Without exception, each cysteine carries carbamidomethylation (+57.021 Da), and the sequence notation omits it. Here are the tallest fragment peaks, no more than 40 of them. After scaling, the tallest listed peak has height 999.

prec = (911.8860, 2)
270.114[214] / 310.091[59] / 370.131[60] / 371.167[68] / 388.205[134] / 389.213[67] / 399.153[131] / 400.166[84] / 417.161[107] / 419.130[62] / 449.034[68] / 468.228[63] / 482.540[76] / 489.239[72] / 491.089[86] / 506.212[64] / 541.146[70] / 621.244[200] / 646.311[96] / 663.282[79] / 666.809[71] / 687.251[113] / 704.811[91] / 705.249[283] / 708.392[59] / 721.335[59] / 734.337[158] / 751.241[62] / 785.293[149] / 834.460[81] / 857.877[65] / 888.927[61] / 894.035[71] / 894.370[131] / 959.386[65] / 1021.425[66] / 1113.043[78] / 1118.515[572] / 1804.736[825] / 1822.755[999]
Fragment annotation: y4 at 506.21, y5 +D at 621.24, y6 +L at 734.34, y9 +PTW at 1118.52, b6 at 705.25, b4-17 at 399.15, b6-18 at 687.25, p at 1822.76
Proposed peptide: QSAECEPTWLDSEDR [good]
Modifications: only the fixed ones
Monoisotopic mass: 1821.7476 Da
Mass error: +5.4 ppm
Cleavages seen: 4 of 14
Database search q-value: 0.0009
Protein match: Acetyl-coenzyme A synthetase (CHLRE_07g353450v5, A8JFR9)
Taxon: Chlamydomonas reinhardtii
Observed mass: 1821.757 Da
Specificity: one end was not made by the enzyme
Residues whose order the peaks leave open: Q1-E6, P7-W9, S12-R15

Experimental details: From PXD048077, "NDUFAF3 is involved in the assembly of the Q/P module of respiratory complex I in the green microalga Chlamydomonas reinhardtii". The sample originates from Chlamydomonas reinhardtii. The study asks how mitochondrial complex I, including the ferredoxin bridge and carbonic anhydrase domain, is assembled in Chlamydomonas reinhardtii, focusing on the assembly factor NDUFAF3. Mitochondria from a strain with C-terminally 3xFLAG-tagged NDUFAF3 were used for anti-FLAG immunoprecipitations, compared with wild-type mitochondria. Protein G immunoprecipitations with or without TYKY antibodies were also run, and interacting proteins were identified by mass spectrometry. Conditions of this sample: material: purified mitochondria; extract: immunoprecipitation eluate. Cleaved with trypsin. Run on Q Exactive.